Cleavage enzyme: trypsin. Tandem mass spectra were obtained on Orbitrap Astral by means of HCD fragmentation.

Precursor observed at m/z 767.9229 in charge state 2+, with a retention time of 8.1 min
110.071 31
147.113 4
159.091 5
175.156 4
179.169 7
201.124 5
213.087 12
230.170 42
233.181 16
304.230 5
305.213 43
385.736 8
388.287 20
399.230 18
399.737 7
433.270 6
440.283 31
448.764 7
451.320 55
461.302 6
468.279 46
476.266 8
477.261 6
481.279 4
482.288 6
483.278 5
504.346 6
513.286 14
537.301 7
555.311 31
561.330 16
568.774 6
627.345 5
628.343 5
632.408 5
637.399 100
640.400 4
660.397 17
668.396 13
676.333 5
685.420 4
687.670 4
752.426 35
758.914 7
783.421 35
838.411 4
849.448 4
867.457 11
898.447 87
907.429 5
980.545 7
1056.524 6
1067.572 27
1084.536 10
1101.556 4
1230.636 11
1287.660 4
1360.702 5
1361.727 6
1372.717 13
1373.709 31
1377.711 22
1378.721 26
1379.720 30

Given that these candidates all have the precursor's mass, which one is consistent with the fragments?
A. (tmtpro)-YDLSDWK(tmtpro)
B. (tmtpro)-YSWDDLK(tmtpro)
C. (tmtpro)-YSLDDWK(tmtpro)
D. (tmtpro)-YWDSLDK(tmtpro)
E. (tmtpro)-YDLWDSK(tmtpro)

(C)

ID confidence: 99%
Fragment ions: 451.320 y1; 637.399 y2; 752.426 y3; 867.457 y4; 980.545 y5; 1067.572 y6; 468.279 b1; 555.311 b2; 668.396 b3; 783.421 b4; 898.447 b5; 1084.536 b6; 849.448 y4-H2O; 537.301 b2-H2O; 440.283 a1; 640.400 a3; 758.914 parent-H2O(2+); 201.124 int SL; 159.091 immonium W; 305.213 intact tag